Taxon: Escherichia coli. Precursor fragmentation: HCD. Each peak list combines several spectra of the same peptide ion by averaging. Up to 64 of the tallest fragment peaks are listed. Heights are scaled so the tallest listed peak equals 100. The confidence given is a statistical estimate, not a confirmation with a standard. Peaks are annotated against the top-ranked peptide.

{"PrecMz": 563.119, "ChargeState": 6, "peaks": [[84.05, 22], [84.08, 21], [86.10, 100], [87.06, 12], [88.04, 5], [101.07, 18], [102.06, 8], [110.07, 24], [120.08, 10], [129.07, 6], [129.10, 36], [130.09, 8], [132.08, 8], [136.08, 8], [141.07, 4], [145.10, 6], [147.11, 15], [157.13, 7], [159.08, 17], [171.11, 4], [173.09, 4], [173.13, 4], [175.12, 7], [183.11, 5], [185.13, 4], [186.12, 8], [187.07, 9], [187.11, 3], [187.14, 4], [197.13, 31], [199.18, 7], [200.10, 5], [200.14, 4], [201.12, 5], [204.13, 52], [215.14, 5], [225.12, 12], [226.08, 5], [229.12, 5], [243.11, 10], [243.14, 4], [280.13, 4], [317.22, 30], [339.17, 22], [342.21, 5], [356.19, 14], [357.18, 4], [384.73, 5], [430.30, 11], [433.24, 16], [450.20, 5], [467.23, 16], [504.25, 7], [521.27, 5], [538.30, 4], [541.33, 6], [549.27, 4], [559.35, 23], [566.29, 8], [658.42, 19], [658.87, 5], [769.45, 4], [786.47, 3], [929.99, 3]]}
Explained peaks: E-H2O immonium at 84.05, K-NH3 immonium at 84.08, L/I immonium at 86.10, N immonium at 87.06, a1 at 88.04, Q immonium at 101.07, E immonium at 102.06, H immonium at 110.07, F immonium at 120.08, y1-H2O at 129.10, y1-NH3 at 130.09, y1 at 147.11, a2 at 159.08, b2 at 187.07, int(EVQ-H2O) at 339.17, int(QIN) at 356.19, int(EVQ) at 357.18, y16++ at 929.99
First choice: DAN[Deamidated]DTGSTEVQVALLTAQINHLQGHFAEHKK [0.50]; DANDTGSTEVQVALLTAQIN[Deamidated]HLQGHFAEHKK [0.05]